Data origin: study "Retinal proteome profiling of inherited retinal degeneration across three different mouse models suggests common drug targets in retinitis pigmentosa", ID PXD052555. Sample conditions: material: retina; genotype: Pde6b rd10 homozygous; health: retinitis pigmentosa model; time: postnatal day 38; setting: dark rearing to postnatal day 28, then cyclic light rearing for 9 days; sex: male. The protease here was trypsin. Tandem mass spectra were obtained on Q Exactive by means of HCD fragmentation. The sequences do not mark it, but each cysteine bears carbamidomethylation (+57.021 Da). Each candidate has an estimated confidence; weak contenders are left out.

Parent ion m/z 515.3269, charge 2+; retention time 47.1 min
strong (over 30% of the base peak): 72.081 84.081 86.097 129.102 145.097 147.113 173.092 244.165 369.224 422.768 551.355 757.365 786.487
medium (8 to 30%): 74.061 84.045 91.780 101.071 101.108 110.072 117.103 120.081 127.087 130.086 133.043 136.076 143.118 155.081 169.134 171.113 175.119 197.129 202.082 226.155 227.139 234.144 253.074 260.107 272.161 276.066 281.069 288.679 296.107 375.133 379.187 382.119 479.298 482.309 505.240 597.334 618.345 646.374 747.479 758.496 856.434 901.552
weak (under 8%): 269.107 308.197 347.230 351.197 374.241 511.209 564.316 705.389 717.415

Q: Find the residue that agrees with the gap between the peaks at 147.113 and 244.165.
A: The gap is 97.052, which matches proline (P), residue mass 97.053.

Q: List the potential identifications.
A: KGPPVPPLPK
P(correct): 0.99

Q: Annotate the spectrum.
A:
ion	m/z
y(2)	244.17
immonium L/I	86.10
immonium K-NH3	84.08
y(1)-H2O	129.10
immonium V	72.08
y(8)++	422.77
b(8)	786.49
y(1)	147.11
y(5)	551.36
b(5)	479.30
y(9)	901.55
y(2)-H2O	226.16
b(6)++	288.68
y(7)	747.48
a(1)	101.11
y(1)-NH3	130.09
a(8)	758.50
y(2)-NH3	227.14
PPL internal	308.20
y(7)++	374.24
Looks chimeric with: TAVCDIPPR (2+, m/z 514.76): b(2) 173.09, y(1) 175.12, b(3) 272.16, y(3) 369.22, y(4) 482.31, y(5) 597.33, y(6) 757.37, y(7) 856.43